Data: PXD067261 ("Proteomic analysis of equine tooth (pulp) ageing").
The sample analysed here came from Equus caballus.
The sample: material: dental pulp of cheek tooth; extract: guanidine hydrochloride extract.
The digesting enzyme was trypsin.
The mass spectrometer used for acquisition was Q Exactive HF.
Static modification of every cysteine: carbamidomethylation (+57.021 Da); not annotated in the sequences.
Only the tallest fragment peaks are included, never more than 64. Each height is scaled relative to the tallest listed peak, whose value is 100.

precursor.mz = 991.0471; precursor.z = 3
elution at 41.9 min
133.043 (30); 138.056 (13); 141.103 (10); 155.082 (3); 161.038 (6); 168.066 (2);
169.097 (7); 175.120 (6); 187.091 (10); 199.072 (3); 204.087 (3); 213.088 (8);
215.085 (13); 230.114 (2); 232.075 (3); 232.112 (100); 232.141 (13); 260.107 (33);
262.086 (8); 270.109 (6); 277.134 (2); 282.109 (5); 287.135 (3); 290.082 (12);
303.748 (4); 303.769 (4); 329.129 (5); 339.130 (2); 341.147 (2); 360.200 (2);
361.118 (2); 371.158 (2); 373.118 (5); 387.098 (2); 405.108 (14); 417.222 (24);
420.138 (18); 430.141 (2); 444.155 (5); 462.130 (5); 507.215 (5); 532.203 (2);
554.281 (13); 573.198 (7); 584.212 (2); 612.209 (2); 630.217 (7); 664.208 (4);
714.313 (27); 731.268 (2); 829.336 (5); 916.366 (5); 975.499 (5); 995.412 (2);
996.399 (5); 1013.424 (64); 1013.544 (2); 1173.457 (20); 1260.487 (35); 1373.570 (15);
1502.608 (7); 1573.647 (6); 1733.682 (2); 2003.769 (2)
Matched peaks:
- 175.120: y1 +R
- 232.141: y2 +G
- 360.200: y3 +Q
- 417.222: y4 +G
- 554.281: y5 +H
- 714.313: y6 +C
- 829.336: y7 +D
- 916.366: y8 +S
- 1013.424: y9 +P
- 507.215: y9^2
- 1173.457: y10 +C
- 1260.487: y11 +S
- 1373.570: y12 +L
- 1502.608: y13 +E
- 1573.647: y14 +A
- 1733.682: y15 +C
- 260.107: b2 +CV
- 420.138: b3 +C
- 664.208: b5 +ED
- 995.412: y9-H2O
- 996.399: y9-NH3
- 133.043: a1
- 232.112: a2
- 155.082: GP internal
- 213.088: PD internal
- 232.075: CA internal
- 262.086: CE-CO internal
- 270.109: GPD internal
- 290.082: CE internal
- 361.118: CAE internal
- 371.158: TGPD internal
- 373.118: PDC internal
- 387.098: CED-H2O internal
- 405.108: CED internal
- 430.141: GPDC internal
- 444.155: PDCA internal
- 462.130: CEDG internal
- 573.198: PDCAE internal
Interpretation: CVCEDGFTGPDCAELSCPSDCHGQGR
Confidence: almost certain, 99%
Modifications: only the fixed ones
Chemical formula: C115H175N37O46S5
Precursor error: +3.3 ppm
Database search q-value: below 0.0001
Protein match: Tenascin (TNC, A0A3Q2HD92)
Observed mass: 2970.119 Da